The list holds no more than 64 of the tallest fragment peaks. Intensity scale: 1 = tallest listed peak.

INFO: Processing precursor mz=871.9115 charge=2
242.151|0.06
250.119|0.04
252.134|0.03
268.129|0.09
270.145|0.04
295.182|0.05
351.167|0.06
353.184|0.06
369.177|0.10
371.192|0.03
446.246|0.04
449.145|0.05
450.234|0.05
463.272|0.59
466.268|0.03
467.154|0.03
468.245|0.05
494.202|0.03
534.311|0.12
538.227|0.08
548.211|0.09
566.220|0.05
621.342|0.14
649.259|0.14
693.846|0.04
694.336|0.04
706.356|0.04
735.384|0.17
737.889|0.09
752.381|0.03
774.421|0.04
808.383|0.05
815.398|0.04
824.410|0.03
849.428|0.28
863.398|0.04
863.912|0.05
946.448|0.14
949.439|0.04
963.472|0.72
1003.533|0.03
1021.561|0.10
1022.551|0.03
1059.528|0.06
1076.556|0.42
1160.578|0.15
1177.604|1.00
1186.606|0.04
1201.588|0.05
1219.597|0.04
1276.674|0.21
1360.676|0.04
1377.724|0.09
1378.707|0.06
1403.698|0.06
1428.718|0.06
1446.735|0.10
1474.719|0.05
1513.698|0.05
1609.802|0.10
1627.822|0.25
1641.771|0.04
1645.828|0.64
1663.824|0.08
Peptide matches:
* TPS(+79.97)TVTLNNNSAPANR(+6.02)	0.65
* T(+79.97)PSTVTLNNNSAPANR(+6.02)	0.35
Protein match: Kinase D-interacting substrate of 220 kDa (KIDINS220, Q9ULH0)
Position in protein: 1679-1694
Taxon: Homo sapiens
Neutral mass: 1741.808 Da
Marked peaks under the best match:
b3-H3PO4 268.129
y2 295.182
b4-H3PO4 369.177
y4-NH3 446.246
b4-H2O 449.145
y4 463.272
b4 467.154
b5-H3PO4 468.245
y5 534.311
a5 538.227
b5-H2O 548.211
b5 566.220
y6 621.342
b6-H2O 649.259
y7 735.384
y8 849.428
precursor-NH3++ 863.398
y9-NH3 946.448
y9 963.472
y10-NH3 1059.528
y10 1076.556
y11-NH3 1160.578
y11 1177.604
y12 1276.674
y13 1377.724
y14-H3PO4 1446.735
y15 1641.771

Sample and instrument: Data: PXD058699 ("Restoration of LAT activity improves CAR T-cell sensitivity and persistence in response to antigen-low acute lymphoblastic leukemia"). The sample was obtained from Homo sapiens. The proteins were cleaved with trypsin. MS instrument: Q Exactive HF-X. Peaks come from MaxQuant's processed lists, in which most multiply charged fragments are given as 1+.